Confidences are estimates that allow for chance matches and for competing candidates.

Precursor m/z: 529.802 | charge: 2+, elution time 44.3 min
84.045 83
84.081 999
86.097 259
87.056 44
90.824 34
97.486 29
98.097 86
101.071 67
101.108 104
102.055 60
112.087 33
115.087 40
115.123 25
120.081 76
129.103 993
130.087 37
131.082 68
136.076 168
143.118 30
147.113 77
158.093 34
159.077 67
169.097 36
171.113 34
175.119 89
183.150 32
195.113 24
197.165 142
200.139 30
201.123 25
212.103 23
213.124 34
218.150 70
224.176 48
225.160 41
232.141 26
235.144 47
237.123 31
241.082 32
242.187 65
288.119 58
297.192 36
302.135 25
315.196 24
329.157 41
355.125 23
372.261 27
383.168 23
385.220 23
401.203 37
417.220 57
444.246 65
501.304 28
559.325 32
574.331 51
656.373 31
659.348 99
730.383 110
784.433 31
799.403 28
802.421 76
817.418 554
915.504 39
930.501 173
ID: KLSAELANGR - medium, 80%; alternatively KLSAEIANGR - very low, 20%
The sequence fits with Ile and with Leu.
Observed mass: 1057.589 Da
Ion assignments (first sequence): 84.045 [E-H2O immonium]; 84.081 [K-NH3 immonium]; 86.097 [L/I immonium]; 87.056 [N immonium]; 101.108 [a1]; 102.055 [E immonium]; 112.087 [R-NH3 immonium]; 158.093 [y1-NH3]; 175.119 [y1]; 224.176 [b2-H2O]; 225.160 [b2-NH3]; 232.141 [y2]; 242.187 [b2]; 288.119 [internal SAE]; 329.157 [y3-NH3]; 401.203 [internal LSAE]; 417.220 [y4]; 659.348 [y6]; 730.383 [y7]; 799.403 [y8-H2O]; 817.418 [y8]; 930.501 [y9]

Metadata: Conditions of this sample: organism: Montipora capitata; material: coral tissue and skeletal matrix. Proteins were cut into peptides with trypsin. Fragmentation was carried out by HCD, with Q Exactive as the instrument.